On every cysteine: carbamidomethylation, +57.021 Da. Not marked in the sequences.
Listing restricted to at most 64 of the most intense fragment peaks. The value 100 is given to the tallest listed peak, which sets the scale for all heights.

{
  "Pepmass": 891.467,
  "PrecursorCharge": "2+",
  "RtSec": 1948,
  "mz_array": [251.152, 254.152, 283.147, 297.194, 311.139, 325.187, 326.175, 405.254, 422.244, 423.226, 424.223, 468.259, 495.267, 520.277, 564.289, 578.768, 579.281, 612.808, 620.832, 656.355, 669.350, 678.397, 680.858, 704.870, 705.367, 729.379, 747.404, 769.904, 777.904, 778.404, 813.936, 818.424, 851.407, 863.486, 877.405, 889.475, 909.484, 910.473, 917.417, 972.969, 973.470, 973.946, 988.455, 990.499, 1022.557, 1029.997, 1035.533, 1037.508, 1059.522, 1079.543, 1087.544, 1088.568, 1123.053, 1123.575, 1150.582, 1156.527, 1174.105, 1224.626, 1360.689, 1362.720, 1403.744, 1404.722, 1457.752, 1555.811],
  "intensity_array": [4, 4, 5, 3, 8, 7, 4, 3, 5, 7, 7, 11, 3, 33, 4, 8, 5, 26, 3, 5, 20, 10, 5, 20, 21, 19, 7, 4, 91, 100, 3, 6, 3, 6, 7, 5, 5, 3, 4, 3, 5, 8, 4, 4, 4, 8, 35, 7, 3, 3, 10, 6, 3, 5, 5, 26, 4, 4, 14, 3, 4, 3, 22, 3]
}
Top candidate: VGAPPPLDPMEPIHLAQ (90%)
Share of listed intensity explained: 55%; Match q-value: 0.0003; From protein: Lipoyl synthase (lipA, Q1D4N0); Taxon: Myxococcus xanthus; Precursor neutral mass: 1780.919 Da; Specificity: one end was not made by the enzyme; Residues the ladder does not order: V1-A3, P6-D8, P9-E11, P12-I13, H14-A16
Explained peaks: 297.194 -> a4 | 325.187 -> b4 | 326.175 -> internal PLD | 405.254 -> internal PPPL | 422.244 -> b5 | 423.226 -> internal PPLD | 468.259 -> y4 | 520.277 -> internal PPPLD | 678.397 -> y6 | 680.858 -> y12++ | 729.379 -> y13++ | 747.404 -> b8 | 777.904 -> y14++ | 778.404 -> y14++ isotope | 818.424 -> b16++ | 1035.533 -> y9 | 1360.689 -> y12 | 1457.752 -> y13

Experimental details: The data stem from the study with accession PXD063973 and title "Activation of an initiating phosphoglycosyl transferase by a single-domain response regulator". In terms of species, the sample is from Myxococcus xanthus DK 1622. The sample: strain: DK1622 background; material: cells. Enzymatic digestion was performed using trypsin. Acquisition details: instrument Orbitrap Exploris 480, fragmentation HCD.